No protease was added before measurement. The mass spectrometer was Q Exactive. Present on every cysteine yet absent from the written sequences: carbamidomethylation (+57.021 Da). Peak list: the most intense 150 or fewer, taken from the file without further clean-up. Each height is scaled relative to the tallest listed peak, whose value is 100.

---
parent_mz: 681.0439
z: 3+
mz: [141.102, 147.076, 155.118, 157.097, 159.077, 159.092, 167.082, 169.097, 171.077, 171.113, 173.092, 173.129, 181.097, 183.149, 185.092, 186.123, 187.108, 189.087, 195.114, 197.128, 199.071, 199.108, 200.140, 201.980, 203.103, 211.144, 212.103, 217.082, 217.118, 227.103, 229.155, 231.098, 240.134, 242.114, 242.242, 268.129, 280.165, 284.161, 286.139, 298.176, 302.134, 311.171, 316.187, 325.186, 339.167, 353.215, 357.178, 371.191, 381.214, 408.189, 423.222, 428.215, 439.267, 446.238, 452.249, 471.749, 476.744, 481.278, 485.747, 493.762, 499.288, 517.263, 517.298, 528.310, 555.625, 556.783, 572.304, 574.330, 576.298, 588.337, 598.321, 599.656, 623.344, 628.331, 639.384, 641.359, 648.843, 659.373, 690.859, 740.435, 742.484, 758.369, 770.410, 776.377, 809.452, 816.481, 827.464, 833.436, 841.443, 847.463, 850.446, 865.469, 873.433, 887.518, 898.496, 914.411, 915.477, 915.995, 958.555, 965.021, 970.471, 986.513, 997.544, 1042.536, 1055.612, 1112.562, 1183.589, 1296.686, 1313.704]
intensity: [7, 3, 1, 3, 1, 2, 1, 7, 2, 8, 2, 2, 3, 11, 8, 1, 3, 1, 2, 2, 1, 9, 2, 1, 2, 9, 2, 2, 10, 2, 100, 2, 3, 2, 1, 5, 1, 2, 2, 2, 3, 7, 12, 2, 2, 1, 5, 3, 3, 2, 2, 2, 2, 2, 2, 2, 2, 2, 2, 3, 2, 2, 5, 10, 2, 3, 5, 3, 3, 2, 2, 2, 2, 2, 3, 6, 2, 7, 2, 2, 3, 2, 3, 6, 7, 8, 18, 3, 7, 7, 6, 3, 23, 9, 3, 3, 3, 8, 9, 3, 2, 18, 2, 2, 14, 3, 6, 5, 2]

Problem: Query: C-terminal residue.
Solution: L/I (leucine or isoleucine).

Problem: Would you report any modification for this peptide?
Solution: Nope.

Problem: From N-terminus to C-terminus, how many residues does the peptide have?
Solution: Peptide length = 21 residues.

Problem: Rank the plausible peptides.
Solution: IPTSASKTEAPAAAKSLTSPL - 0.99

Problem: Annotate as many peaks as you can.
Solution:
AP-CO internal 141.102
SP-CO internal 157.097
SA internal 159.077
SP-H2O internal 167.082
AP internal 169.097
TS-H2O internal 171.077
PT-CO internal 171.113
PT-H2O internal 181.097
a2+ 183.149
SP internal 185.092
TS internal 189.087
PT internal 199.108
AK internal 200.140
TE-CO internal 203.103
b2+ 211.144
y2+ 229.155
TE internal 231.098
APA internal 240.134
PTS-H2O internal 268.129
PTS internal 286.139
y3-H2O+ 298.176
TEA internal 302.134
APAA internal 311.171
y3+ 316.187
PTSA internal 357.178
b4-H2O+ 381.214
PAAAK internal 439.267
b5-H2O+ 452.249
b10++ 493.762
y11++ 528.310
PTSASK internal 572.304
b14++ 648.843
y8+ 816.481
y18++ 865.469
y9+ 887.518
b9+ 915.477
y19++ 915.995
y10+ 958.555
b10+ 986.513
y11+ 1055.612
b14+ 1296.686